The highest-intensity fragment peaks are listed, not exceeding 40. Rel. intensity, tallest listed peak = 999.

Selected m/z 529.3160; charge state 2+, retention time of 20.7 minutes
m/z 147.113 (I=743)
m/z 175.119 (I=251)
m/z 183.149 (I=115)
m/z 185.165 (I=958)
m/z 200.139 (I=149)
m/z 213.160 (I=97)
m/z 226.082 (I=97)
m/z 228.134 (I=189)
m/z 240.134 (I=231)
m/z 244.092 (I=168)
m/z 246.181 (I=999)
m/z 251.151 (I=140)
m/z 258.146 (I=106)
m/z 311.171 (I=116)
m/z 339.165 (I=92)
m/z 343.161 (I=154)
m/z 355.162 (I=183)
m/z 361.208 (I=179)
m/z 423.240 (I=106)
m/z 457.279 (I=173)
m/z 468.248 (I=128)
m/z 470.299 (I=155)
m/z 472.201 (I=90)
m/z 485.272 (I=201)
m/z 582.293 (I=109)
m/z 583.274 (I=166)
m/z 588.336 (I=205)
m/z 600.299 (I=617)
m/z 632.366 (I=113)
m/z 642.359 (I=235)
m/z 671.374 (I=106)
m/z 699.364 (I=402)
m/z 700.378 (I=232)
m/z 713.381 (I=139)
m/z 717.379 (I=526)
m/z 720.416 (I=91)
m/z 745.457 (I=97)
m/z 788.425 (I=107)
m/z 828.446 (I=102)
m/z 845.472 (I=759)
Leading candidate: VIKENIDVK (0.99)
Precursor mass error: -0.4 ppm; Share of listed intensity explained: 67%; Cleavages seen: 6 of 8; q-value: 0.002; Taxon: Madurella mycetomatis; Specificity: one end was not made by the enzyme; Stretches of unproven order: V1-I2, N5-I6
Marked peaks: {"147.113": "y1", "185.165": "a2", "200.139": "internal NI-CO", "213.160": "b2", "226.082": "internal EN-H2O", "228.134": "internal NI", "240.134": "internal KE-H2O", "244.092": "internal EN", "246.181": "y2", "258.146": "internal KE", "343.161": "internal NID", "361.208": "y3", "423.240": "y7²⁺", "470.299": "b4", "472.201": "internal ENID", "485.272": "internal IKEN", "588.336": "y5", "699.364": "y6-H2O", "717.379": "y6", "828.446": "y7-NH3", "845.472": "y7"}

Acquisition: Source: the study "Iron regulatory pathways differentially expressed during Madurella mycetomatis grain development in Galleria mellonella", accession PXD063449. This sample is of Madurella mycetomatis origin. Sample conditions: strain: MM55; material: mycelia; treatment: iron limitation; time: 7 days; medium: iron-deplete yeast nitrogen base with glucose and glutamine, pH 6.5; extract: SDS lysate, FASP tryptic digest. Protease for the digest: trypsin. Recorded with HCD fragmentation (instrument: Q Exactive).